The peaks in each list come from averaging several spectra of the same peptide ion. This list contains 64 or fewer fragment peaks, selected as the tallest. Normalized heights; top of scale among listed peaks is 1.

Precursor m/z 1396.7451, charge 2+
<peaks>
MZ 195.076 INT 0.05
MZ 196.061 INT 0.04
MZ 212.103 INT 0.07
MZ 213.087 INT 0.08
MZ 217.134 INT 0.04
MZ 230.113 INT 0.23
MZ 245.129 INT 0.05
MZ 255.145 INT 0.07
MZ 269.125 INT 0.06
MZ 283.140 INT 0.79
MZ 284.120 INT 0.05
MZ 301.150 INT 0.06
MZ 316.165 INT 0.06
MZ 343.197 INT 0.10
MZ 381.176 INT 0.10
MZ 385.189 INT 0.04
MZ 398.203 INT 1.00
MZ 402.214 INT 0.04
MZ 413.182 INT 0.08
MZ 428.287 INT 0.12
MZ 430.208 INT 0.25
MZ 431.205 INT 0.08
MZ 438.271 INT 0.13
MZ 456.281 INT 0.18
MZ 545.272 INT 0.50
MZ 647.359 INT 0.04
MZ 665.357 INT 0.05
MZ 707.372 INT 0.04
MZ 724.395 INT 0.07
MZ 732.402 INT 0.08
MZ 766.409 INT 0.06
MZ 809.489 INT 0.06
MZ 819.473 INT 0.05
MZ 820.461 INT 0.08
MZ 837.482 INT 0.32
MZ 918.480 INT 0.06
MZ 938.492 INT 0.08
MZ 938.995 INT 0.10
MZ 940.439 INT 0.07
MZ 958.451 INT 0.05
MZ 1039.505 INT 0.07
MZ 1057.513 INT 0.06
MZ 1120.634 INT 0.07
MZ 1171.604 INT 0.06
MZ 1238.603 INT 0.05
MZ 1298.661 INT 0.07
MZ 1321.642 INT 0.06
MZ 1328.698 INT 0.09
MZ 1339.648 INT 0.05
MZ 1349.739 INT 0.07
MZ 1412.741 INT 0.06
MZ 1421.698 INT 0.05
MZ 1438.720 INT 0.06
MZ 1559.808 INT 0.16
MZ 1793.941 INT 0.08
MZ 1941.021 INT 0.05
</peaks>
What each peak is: 212.103 y(2)-H2O | 213.087 y(2)-NH3 | 217.134 int FP-CO | 230.113 y(2) | 245.129 int FP | 269.125 int PGN | 283.140 y(3)-H2O | 301.150 y(3) | 316.165 int FPA | 343.197 b(4) | 381.176 y(4)-NH3 | 398.203 y(4) | 428.287 a(5) | 430.208 int FPAN | 431.205 int FPAN M+1 | 438.271 b(5)-H2O | 456.281 b(5) | 545.272 y(5) | 707.372 b(8)-NH3 | 724.395 b(8) | 809.489 a(9) | 819.473 b(9)-H2O | 820.461 b(9)-NH3 | 837.482 b(9) | 1120.634 b(12) | 1349.739 b(15)
Suggested sequence: TLAGLPGNLPSVTGASQETVLGAIFPANP
P(correct): 90%
Alternative assignments: -
Mods: none
Elemental formula: C125H202N32O40
Calculated monoisotopic mass: 2791.4756 Da
Cleavages seen: 10 of 28
Protein match: Anhydro-N-acetylmuramic acid kinase (anmK, P77570)
Order not shown by the fragments: T1-G4, P6-N8, P10-V12, T13-A15, S16-I24, N28-P29

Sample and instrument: The sample comes from Escherichia coli. These are HCD spectra.